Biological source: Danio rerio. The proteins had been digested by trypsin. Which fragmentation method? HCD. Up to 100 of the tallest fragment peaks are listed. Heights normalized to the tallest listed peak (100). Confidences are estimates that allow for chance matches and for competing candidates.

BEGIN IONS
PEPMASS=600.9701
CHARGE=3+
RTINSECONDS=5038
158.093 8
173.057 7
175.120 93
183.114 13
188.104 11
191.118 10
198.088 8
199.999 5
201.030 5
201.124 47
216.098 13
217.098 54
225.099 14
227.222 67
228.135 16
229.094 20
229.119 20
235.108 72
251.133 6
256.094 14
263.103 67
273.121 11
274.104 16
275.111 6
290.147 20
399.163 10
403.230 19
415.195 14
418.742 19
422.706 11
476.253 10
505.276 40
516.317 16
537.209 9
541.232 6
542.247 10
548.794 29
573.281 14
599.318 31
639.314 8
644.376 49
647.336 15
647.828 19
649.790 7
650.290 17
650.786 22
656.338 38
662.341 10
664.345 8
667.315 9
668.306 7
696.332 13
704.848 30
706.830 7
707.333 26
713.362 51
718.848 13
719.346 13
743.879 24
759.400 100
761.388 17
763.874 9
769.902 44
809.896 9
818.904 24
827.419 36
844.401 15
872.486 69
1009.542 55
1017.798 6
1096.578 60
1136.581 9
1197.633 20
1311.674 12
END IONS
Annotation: 158.093 [y(1)-NH3], 175.120 [y(1)], 188.104 [internal-NT-CO], 198.088 [internal-NT-H2O], 201.124 [internal-DL-CO], 216.098 [internal-NT], 225.099 [internal-SH], 228.135 [internal-LN], 229.094 [internal-NN], 229.119 [internal-DL], 235.108 [a(2)], 263.103 [b(2)], 273.121 [y(2)-NH3], 290.147 [y(2)], 403.230 [y(3)], 505.276 [y(8)++], 516.317 [y(4)], 548.794 [y(9)++], 599.318 [y(10)++], 644.376 [y(5)], 647.336 [y(11)-H2O++], 647.828 [y(11)-NH3++], 656.338 [y(11)++], 704.848 [y(12)-NH3++], 713.362 [y(12)++], 759.400 [y(6)], 761.388 [y(13)-NH3++], 769.902 [y(13)++], 818.904 [y(14)-NH3++], 827.419 [y(14)++], 872.486 [y(7)], 1009.542 [y(8)], 1096.578 [y(9)], 1197.633 [y(10)], 1311.674 [y(11)]
Match: FDLNNTSHIDQLLDR - 0.99
Modifications: none
Chemical formula: C77H121N23O27
Calculated monoisotopic mass: 1799.8802 Da
Mass error: +4.6 ppm
Intensity explained: 69%
Bond coverage: 14 of 14
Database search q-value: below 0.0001
Organism: Danio rerio
Measured neutral mass: 1799.888 Da
Order not fixed by the main ion series: none